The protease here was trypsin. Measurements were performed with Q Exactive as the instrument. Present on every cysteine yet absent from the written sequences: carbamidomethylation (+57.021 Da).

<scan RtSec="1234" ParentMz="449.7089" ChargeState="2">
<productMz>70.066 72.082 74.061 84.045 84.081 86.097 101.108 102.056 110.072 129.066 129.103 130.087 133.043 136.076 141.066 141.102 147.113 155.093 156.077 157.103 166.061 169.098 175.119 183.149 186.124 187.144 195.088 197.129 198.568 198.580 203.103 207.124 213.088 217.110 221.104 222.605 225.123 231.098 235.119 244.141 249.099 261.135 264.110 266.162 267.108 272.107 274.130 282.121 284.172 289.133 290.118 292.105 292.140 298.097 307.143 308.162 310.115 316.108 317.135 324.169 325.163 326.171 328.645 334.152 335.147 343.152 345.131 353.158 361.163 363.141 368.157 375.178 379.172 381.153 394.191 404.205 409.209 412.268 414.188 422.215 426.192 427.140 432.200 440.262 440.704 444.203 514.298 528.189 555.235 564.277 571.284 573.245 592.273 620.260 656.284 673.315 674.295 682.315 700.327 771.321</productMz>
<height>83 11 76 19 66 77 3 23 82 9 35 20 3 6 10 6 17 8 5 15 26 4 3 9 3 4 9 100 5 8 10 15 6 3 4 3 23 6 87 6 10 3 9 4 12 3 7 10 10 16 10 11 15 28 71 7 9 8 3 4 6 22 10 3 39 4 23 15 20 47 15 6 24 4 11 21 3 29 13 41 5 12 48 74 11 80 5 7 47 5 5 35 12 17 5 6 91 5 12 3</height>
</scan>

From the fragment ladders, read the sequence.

The 2+ precursor at m/z 449.7089 corresponds to a neutral mass of 897.403 Da.

y series, C-terminal end first, starting from the mass of water plus a proton (19.018):
y1 147.113: +128.095 = K
y2 307.143: +160.030 = C(+57.02)
y3 444.203: +137.060 = H
y4 573.245: +129.042 = E
y5 674.295: +101.050 = T
Gap from the last y ion to MH+: 224.12 = an unread stretch

The b ladder begins at 1.007 (a proton) and is read from the N-terminus:
b(n) 225.123: +224.116 = an unread stretch
b(n) 326.171: +101.048 = T
b(n) 592.273: +266.102 = a gap consistent with E + H
From the final b ion to the full peptide (MH+, water subtracted): 288.13 = a gap consistent with C(+57.02) + K

The steps fix [224.116]TEHCK, where a mass stands for residues that they leave open.

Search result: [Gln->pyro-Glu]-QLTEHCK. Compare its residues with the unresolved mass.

Gap 224.116 -> [Gln->pyro-Glu]-QL (224.116)
The peptide's calculated mass is 897.401 Da.

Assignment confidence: 0.99
Annotated peaks: y1 at 147.113, y2 at 307.143, y3 at 444.203, y4 at 573.245, y5 at 674.295, y6²⁺ at 394.191, b2 at 225.123, b3 at 326.171, b5 at 592.273, y1-H2O at 129.103, y1-NH3 at 130.087, y2-H2O at 289.133, y2-NH3 at 290.118, y3-H2O at 426.192, y4-H2O at 555.235, y5-H2O at 656.284, y5-H2O²⁺ at 328.645, b3-H2O at 308.162, a1 at 84.045, a2 at 197.129, a5 at 564.277, precursor-H2O²⁺ at 440.704, internal-TEH at 368.157, internal-EHC at 427.140, internal-TEHC at 528.189, immonium T at 74.061, immonium K-NH3 at 84.081, immonium L/I at 86.097, immonium K at 101.108, immonium E at 102.056, immonium H at 110.072, immonium C(cam) at 133.043